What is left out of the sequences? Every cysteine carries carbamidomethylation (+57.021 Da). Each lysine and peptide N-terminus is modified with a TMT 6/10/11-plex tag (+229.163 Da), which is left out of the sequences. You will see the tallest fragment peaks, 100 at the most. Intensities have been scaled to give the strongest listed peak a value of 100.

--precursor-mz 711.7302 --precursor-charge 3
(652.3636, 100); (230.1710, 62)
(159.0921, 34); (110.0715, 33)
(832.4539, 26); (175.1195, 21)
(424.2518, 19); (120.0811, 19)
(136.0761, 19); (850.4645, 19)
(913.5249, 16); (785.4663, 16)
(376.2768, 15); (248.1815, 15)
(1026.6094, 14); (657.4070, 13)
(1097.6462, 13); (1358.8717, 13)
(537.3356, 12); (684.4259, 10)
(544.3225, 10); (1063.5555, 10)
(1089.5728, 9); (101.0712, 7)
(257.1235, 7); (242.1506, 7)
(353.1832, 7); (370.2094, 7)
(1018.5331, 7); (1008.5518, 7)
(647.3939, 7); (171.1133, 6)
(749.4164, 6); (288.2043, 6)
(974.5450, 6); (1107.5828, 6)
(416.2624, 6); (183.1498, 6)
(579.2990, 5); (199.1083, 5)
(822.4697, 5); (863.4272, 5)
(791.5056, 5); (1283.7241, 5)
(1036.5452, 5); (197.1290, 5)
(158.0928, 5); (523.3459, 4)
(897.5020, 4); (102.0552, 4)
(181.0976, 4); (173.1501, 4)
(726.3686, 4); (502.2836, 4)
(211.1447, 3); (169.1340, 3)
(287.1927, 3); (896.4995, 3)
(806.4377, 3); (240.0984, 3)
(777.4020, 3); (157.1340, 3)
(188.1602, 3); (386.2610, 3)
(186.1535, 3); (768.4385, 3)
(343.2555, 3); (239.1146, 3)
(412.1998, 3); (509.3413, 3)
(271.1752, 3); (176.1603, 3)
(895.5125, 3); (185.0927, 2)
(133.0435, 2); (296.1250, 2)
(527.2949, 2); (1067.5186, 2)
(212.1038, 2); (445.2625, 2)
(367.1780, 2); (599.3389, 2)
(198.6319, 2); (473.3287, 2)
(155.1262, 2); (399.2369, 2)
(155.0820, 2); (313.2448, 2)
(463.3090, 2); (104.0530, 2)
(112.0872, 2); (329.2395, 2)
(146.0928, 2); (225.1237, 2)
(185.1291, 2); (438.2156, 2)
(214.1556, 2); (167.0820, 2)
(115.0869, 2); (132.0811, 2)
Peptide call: GHLDPTWALQQLQQLR, probability 99%
Modifications: only the fixed ones | Calculated mass: 2132.1694 Da | Precursor mass error: -0.3 ppm | Intensity explained: 68% | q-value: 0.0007 | Residues the ladder does not order: none
Annotation: 101.0712 [imm(Q)]; 110.0715 [imm(H)]; 112.0872 [imm(R-NH3)]; 157.1340 [int AL-CO]; 158.0928 [y(1)-NH3]; 159.0921 [imm(W)]; 171.1133 [int PT-CO]; 175.1195 [y(1)]; 181.0976 [int PT-H2O]; 185.1291 [int AL]; 199.1083 [int PT]; 214.1556 [int LQ-CO]; 230.1710 [whole tag]; 242.1506 [int LQ]; 257.1235 [int QQ]; 271.1752 [y(2)-NH3]; 287.1927 [b(1)]; 288.2043 [y(2)]; 370.2094 [int LQQ]; 399.2369 [y(3)-NH3]; 416.2624 [y(3)]; 424.2518 [b(2)]; 509.3413 [a(3)]; 527.2949 [y(4)-NH3]; 537.3356 [b(3)]; 544.3225 [y(4)]; 652.3636 [b(4)]; 657.4070 [y(5)]; 749.4164 [b(5)]; 768.4385 [y(6)-NH3]; 785.4663 [y(6)]; 822.4697 [a(6)]; 832.4539 [b(6)-H2O]; 850.4645 [b(6)]; 896.4995 [y(7)-NH3]; 913.5249 [y(7)]; 1008.5518 [a(7)]; 1018.5331 [b(7)-H2O]; 1026.6094 [y(8)]; 1036.5452 [b(7)]; 1089.5728 [b(8)-H2O]; 1097.6462 [y(9)]; 1107.5828 [b(8)]; 1283.7241 [y(10)]

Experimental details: Species of origin: Homo sapiens. Sample conditions: strain: iPSC line with NKX2-1 GFP and SFTPC tdTomato reporters; material: iPSC-derived alveolar epithelial type 2 cells; genotype: doxycycline-inducible KRAS G12D in AAVS1; extract: whole proteome; tmt mix: doxycycline vs vehicle. Protein cleavage by trypsin. Data acquired on Q Exactive HF-X. Processing: isotope clusters collapsed and converted to charge 1; other peaks left as measured.